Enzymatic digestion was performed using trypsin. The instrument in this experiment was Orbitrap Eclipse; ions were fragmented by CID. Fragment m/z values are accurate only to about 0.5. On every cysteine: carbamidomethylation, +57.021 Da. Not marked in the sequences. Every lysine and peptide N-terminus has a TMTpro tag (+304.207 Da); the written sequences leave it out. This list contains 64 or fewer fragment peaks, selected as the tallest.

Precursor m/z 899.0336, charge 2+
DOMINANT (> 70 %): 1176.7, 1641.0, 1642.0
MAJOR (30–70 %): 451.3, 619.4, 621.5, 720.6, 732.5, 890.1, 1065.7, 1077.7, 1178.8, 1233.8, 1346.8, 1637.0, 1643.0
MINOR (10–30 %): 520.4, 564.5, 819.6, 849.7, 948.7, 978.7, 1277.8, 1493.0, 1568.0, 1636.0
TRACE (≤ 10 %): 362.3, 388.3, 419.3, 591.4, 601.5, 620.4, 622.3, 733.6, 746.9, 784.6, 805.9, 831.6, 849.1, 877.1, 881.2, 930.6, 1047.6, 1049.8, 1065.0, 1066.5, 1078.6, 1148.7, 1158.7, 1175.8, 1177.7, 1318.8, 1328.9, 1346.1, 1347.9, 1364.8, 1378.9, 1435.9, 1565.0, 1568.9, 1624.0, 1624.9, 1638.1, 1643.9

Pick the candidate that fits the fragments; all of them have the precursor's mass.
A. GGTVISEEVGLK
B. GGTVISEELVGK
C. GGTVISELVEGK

A.

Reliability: 0.99
Peaks accounted for:
  451.3 y1
  564.5 y2
  621.5 y3
  720.6 y4
  849.7 y5
  978.7 y6
  1065.7 y7
  1178.8 y8
  1277.8 y9
  1378.9 y10
  1435.9 y11
  362.3 b1
  419.3 b2
  520.4 b3
  619.4 b4
  732.5 b5
  819.6 b6
  948.7 b7
  1077.7 b8
  1176.7 b9
  1233.8 b10
  1346.8 b11
  831.6 y5-18
  1047.6 y7-18
  601.5 b4-18
  930.6 b7-18
  1158.7 b9-18
  1328.9 b11-18
  1148.7 a9
  1318.8 a11
  890.1 parent-18(2+)
  620.4 b4 iso1
  733.6 b5 iso1
  1078.6 b8 iso1
  1177.7 b9 iso1
  1347.9 b11 iso1